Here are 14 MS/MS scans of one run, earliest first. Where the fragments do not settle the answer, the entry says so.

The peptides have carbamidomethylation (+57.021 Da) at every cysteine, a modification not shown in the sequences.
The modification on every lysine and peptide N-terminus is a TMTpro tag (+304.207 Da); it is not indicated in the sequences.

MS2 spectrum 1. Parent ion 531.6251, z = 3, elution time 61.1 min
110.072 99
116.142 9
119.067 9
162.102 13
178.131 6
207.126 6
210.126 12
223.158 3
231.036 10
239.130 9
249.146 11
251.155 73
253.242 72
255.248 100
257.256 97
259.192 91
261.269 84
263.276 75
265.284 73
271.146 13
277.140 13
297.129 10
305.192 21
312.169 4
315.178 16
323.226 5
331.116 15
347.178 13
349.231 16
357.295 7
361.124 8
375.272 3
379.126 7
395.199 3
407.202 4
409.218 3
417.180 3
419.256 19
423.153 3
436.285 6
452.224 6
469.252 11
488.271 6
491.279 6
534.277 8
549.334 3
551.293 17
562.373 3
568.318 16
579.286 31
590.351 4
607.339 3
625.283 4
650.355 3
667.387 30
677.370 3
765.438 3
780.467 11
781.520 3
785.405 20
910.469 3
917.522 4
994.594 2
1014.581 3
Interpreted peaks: 469.252 (y5), 568.318 (y6 +V), 667.387 (y7 +V), 780.467 (y8 +I), 917.522 (y9 +H), 1014.581 (y10 +P), 419.256 (b1 +N), 579.286 (b2 +C), 407.202 (b4^2 +PH), 312.169 (y3-17), 395.199 (y4-17), 452.224 (y5-17), 650.355 (y7-17), 551.293 (a2), 110.072 (H immonium)
Interpretation: NCPHIVVGT(-h2o)PGR (0.75)

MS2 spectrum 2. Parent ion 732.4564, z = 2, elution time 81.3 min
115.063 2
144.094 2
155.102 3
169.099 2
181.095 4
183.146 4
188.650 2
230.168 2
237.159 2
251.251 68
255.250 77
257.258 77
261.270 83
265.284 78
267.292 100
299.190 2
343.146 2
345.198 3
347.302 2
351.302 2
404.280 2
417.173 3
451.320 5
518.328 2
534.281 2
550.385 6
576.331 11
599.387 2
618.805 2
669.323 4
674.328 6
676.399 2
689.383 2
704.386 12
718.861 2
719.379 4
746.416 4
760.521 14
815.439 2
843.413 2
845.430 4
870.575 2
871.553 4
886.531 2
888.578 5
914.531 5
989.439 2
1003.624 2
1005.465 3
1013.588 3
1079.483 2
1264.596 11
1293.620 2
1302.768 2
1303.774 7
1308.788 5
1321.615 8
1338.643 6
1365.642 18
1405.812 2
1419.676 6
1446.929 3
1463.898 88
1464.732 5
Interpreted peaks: 451.320 (y1 +K), 550.385 (y2 +V), 760.521 (y4 +PI), 888.578 (y5 +Q), 576.331 (b3 +GVD), 704.386 (b4 +Q), 914.531 (b6 +PI), 1013.588 (b7 +V), 871.553 (y5-17), 886.531 (a6), 1463.898 (precursor)
Interpretation: GVDQPIVK (0.60)

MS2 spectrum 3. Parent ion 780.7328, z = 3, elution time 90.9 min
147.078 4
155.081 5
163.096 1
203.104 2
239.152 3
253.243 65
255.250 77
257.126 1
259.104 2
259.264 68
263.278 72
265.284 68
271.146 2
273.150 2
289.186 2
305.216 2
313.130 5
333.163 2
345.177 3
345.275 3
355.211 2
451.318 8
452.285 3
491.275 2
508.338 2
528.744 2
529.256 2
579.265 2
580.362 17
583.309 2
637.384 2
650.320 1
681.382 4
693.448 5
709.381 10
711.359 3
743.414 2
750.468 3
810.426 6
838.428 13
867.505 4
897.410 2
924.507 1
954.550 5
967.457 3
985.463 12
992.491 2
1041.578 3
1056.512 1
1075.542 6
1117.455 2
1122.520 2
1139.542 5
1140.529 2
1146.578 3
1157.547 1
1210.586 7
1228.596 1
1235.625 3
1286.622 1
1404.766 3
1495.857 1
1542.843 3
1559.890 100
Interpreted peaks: 451.318 (y1 +K), 580.362 (y2 +E), 693.448 (y3 +L), 867.505 (y5 +SS), 954.550 (y6 +S), 1041.578 (y7 +S), 452.285 (b1 +F), 709.381 (b3 +EQ), 838.428 (b4 +E), 985.463 (b5 +M(ox)), 1056.512 (b6 +A), 1157.547 (b7 +T), 1228.596 (b8 +A), 967.457 (b5-18), 1139.542 (b7-18), 1140.529 (b7-17), 1210.586 (b8-18), 1235.625 (b9-64), 681.382 (a3), 305.216 (intact tag)
Interpretation: FEQEM(ox)ATAASSSSLEK (0.99)
Mass error: -2.0 ppm | Explained intensity: 17% | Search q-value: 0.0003

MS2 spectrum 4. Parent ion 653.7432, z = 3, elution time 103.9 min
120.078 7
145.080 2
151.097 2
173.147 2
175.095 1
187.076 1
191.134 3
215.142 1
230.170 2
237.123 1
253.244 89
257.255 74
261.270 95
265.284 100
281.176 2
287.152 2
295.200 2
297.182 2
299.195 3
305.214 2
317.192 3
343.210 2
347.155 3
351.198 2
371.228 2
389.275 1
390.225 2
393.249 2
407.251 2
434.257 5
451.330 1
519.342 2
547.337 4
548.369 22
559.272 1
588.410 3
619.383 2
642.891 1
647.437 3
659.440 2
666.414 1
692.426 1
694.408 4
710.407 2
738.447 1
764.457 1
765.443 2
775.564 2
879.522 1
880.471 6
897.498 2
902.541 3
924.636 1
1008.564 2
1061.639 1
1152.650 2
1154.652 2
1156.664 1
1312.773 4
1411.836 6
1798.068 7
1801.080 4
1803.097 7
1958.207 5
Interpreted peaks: 548.369 (y2 +PK), 647.437 (y3 +V), 434.257 (b1 +E), 547.337 (b2 +L), 694.408 (b3 +F), 765.443 (b4 +A), 880.471 (b5 +D), 1312.773 (b6 +K), 1411.836 (b7 +V), 519.342 (a2), 666.414 (a3), 120.078 (F immonium), 305.214 (intact tag)
Interpretation: ELFADKVPK (0.90)
Mass error: +2.8 ppm | Explained intensity: 13% | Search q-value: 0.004

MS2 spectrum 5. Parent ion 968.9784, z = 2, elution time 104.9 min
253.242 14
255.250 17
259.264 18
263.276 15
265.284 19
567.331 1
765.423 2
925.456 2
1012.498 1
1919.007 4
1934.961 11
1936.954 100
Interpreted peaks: 765.423 (y4), 925.456 (y5 +C), 1012.498 (b6), 1936.954 (precursor)
Interpretation: DFSATWCGPCK (0.60)

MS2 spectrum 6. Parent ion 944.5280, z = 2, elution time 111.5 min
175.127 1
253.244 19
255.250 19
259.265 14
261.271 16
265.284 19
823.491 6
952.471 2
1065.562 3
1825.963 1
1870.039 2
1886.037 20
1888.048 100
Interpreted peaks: 823.491 (y5), 952.471 (b7), 1065.562 (b8 +L), 1888.048 (precursor)
Interpretation: AGMSETALPGAFK (0.60)

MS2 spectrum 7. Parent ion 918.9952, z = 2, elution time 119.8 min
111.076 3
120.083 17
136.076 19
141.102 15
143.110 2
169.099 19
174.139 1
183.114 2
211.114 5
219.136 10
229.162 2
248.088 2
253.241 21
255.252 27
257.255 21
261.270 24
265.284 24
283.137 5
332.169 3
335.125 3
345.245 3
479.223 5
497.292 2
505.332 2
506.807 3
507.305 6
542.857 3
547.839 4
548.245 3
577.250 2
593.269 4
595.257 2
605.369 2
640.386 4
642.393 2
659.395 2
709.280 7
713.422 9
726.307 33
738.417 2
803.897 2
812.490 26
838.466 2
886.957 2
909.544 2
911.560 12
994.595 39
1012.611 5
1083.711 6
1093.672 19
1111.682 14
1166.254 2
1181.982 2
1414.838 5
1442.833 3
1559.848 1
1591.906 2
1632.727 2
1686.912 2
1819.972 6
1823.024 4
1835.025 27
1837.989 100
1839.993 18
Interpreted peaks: 248.088 (y2 +ND), 726.307 (y6), 505.332 (b2 +VT), 642.393 (b3 +H), 713.422 (b4 +A), 812.490 (b5 +V), 911.560 (b6 +V), 1012.611 (b7 +T), 506.807 (b7^2), 1111.682 (b8 +V), 640.386 (b10^2 +PA), 1442.833 (b11 +Y), 709.280 (y6-17), 994.595 (b7-18), 1093.672 (b8-18), 1686.912 (b13-17), 1414.838 (a11), 593.269 (internal PAYFN), 120.083 (F immonium), 136.076 (Y immonium)
Interpretation: VTHAVVTVPAYFND (0.99)
Mass error: +0.9 ppm | Explained intensity: 36% | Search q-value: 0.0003

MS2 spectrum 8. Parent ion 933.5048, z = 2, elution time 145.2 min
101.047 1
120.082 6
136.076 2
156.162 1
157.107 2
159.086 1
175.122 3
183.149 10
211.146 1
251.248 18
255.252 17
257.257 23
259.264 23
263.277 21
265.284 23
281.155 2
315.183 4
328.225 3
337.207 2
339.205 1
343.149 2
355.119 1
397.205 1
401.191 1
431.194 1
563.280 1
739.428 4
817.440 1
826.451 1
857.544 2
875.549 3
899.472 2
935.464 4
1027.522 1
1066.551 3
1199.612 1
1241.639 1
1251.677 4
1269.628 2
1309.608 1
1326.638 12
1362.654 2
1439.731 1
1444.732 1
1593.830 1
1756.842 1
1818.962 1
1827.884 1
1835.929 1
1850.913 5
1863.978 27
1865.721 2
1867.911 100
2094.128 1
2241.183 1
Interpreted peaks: 328.225 (y3 +PIV), 739.428 (b4), 899.472 (b5 +C), 1027.522 (b6 +Q), 1269.628 (b8 +QN), 1326.638 (b9 +G), 1439.731 (b10 +I), 1309.608 (b9-17), 136.076 (Y immonium)
Interpretation: YASICQQNGIVPIV (0.85)
Mass error: -4.9 ppm | Explained intensity: 8% | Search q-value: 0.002

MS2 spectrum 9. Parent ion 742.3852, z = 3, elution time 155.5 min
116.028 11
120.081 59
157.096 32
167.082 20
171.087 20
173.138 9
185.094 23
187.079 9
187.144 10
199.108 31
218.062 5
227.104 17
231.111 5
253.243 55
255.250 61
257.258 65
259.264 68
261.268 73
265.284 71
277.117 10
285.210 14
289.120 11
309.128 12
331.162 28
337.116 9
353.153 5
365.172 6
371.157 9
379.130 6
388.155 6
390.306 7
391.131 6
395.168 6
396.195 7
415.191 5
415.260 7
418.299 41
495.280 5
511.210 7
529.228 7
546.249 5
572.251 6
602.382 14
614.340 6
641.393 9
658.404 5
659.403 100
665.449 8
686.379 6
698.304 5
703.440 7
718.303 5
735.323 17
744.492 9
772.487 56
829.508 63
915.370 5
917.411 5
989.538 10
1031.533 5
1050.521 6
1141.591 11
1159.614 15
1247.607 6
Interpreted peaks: 735.323 (y7), 418.299 (b1 +L), 602.382 (b3 +PS), 659.403 (b4 +G), 772.487 (b5 +L), 829.508 (b6 +G), 989.538 (b7 +C), 277.117 (y2-17), 718.303 (y7-17), 641.393 (b4-18), 1159.614 (b9-18), 390.306 (a1), 744.492 (a5), 371.157 (internal SPEG), 572.251 (internal PSGLGC), 120.081 (F immonium)
Interpretation: LPSGLGCSTILSPEGSAQF (0.90)
Mass error: -1.5 ppm | Explained intensity: 34% | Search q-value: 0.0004

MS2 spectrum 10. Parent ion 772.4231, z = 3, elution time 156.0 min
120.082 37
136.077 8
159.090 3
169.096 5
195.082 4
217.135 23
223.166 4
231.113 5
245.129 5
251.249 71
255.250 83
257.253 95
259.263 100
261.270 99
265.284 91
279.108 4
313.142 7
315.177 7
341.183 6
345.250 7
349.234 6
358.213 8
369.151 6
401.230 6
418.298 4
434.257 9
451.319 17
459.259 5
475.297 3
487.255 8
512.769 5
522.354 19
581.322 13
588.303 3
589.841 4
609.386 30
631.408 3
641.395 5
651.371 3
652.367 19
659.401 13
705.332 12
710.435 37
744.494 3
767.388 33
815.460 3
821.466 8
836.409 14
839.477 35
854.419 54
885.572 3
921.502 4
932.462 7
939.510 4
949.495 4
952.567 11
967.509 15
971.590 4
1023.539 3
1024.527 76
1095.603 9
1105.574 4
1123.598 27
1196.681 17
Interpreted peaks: nothing assigned
Interpretation: no peptide assigned

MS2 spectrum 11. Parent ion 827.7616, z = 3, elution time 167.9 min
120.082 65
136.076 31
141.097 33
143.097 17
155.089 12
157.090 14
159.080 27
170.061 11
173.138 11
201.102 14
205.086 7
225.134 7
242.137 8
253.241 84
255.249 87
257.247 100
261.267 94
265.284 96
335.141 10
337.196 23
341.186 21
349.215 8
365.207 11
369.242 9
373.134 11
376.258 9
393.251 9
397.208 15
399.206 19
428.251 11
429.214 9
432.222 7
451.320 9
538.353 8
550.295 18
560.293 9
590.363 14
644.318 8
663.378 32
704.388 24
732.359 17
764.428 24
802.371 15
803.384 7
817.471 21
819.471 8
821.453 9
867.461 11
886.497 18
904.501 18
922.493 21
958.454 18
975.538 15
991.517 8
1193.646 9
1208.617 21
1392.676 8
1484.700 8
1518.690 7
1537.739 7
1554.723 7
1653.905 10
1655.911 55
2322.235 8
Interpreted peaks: 205.086 (y2 +GE), 550.295 (b2 +NM), 663.378 (b3 +I), 764.428 (b4 +T), 821.453 (b5 +G), 922.493 (b6 +T), 1208.617 (b9 +SQA), 1554.723 (b12 +DCA), 904.501 (b6-18), 991.517 (b7-18)
Interpretation: NMITGTSQADCAVLIVAAGVGE (0.90)
Mass error: +2.2 ppm | Explained intensity: 12% | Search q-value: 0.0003

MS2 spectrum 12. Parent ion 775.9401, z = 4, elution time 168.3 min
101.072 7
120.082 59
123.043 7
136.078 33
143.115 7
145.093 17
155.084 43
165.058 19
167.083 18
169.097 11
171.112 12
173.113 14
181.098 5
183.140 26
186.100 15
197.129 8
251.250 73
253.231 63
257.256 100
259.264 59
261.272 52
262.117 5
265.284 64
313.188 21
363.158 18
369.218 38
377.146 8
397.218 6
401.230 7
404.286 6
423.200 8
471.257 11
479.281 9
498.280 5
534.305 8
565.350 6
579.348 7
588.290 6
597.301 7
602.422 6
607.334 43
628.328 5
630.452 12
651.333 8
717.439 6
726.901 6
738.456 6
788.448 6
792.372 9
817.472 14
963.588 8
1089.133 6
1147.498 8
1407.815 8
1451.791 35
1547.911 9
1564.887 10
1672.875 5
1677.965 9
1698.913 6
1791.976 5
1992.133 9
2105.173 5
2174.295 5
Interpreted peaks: 471.257 (y4), 792.372 (b4), 1451.791 (b7 +LNK), 1564.887 (b8 +L), 1677.965 (b9 +L), 1791.976 (b11 +GG), 1992.133 (b13 +VT), 2105.173 (b14 +I), 101.072 (Q immonium)
Interpretation: NDEELNKLLGGVTIAQGGVLPNIQ (0.35)

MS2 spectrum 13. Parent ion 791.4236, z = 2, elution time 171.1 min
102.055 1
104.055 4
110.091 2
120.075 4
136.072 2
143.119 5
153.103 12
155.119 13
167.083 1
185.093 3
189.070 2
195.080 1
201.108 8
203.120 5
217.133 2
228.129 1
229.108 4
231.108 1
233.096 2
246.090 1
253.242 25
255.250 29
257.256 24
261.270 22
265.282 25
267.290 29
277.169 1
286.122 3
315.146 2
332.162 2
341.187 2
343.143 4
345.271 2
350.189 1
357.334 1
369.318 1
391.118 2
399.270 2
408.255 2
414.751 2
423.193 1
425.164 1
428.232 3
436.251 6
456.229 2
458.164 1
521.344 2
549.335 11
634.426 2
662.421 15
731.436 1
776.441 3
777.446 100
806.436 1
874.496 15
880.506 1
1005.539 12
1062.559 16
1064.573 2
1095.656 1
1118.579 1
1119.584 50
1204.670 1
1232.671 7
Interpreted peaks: 436.251 (b1 +M), 549.335 (b2 +L), 662.421 (b3 +L), 777.446 (b4 +D), 874.496 (b5 +P), 1005.539 (b6 +M), 1062.559 (b7 +G), 1119.584 (b8 +G), 1232.671 (b9 +I), 102.055 (y1-18), 233.096 (y2-18), 332.162 (y3-18), 408.255 (a1), 521.344 (a2), 634.426 (a3), 1204.670 (a9), 189.070 (internal MG), 246.090 (internal MGG), 286.122 (internal PMG), 343.143 (internal PMGG), 104.055 (M immonium)
Interpretation: MLLDPMGGIVMT (0.99)
Mass error: +1.6 ppm | Explained intensity: 51% | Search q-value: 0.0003

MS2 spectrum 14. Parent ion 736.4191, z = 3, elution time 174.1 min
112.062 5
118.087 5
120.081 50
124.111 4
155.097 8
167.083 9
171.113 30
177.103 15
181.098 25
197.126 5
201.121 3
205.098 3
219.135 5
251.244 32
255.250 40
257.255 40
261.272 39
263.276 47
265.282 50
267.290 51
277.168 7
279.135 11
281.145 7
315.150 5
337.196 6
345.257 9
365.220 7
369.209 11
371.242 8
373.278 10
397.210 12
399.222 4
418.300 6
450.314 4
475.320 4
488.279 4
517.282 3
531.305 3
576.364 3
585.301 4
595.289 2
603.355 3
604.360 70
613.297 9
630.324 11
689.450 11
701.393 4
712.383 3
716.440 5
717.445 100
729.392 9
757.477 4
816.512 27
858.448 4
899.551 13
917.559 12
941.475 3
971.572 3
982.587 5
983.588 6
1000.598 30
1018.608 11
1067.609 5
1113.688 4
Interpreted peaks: 118.087 (y1 +V), 219.135 (y2 +T), 418.300 (b1 +L), 475.320 (b2 +G), 604.360 (b3 +E), 717.445 (b4 +I), 816.512 (b5 +V), 917.559 (b6 +T), 1018.608 (b7 +T), 201.121 (y2-18), 899.551 (b6-18), 1000.598 (b7-18), 1113.688 (b8-18), 576.364 (a3), 689.450 (a4), 399.222 (internal GEIV), 630.324 (internal PTIGFN), 120.081 (F immonium)
Interpretation: LGEIVTTIPTIGFNVETV (0.99)
Mass error: -3.0 ppm | Explained intensity: 39% | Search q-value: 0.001

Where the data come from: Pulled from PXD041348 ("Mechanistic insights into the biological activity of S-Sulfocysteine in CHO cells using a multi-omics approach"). The sample was sourced from Cricetulus griseus. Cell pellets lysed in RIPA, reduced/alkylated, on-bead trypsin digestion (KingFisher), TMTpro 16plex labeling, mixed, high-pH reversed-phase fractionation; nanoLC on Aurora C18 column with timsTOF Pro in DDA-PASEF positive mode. Sample details: run type: fraction series; strain: CHO-K1 GS; material: cells; extract: tryptic peptides, high pH reversed-phase fraction; fraction: fraction 3. enzyme=trypsin. Acquisition was done on timsTOF Pro.